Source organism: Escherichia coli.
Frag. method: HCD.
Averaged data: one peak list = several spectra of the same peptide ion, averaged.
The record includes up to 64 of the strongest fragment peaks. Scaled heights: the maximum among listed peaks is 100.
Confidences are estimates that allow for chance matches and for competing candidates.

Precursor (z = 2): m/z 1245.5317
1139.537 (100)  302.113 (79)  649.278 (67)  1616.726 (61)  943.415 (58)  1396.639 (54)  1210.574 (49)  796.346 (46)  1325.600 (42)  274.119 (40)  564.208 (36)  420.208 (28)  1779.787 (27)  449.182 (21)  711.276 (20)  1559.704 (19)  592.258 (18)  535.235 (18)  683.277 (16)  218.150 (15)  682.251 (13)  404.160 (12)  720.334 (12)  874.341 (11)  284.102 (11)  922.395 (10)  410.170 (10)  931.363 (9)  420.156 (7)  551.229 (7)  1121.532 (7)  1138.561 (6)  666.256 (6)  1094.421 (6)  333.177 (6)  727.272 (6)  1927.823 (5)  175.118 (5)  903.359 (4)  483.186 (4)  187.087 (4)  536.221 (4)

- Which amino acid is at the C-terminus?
  Lysine (K)

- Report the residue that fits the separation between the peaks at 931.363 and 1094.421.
  A residue mass of 163.063, that of tyrosine (Y), matches the observed gap of 163.058.

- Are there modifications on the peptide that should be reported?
  Reportable modification: yes; deamidation on N18.

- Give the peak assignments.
    218.15 y2 +AK
  333.18 y3 +D
  420.21 y4 +S
  535.24 y5 +N[Deamidated]
  592.26 y6 +G
  649.28 y7 +G
  796.35 y8 +F
  943.42 y9 +F
  1139.54 y11 +PV
  1210.57 y12 +A
  1325.60 y13 +D
  1396.64 y14 +A
  1559.70 y15 +Y
  1616.73 y16 +G
  1779.79 y17 +Y
  302.11 b2 +DW
  449.18 b3 +F
  564.21 b4 +D
  711.28 b5 +F
  874.34 b6 +Y
  931.36 b7 +G
  1094.42 b8 +Y
  1121.53 y11-H2O
  284.10 b2-H2O
  274.12 a2
  536.22 a4
  683.28 a5
  903.36 a7
  410.17 FDF internal
  483.19 DFYG internal

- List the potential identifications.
  DWFDFYGYADAPVFFGGN[Deamidated]SDAK (0.99)

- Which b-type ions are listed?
  b2, b3, b4, b5, b6, b7 and b8.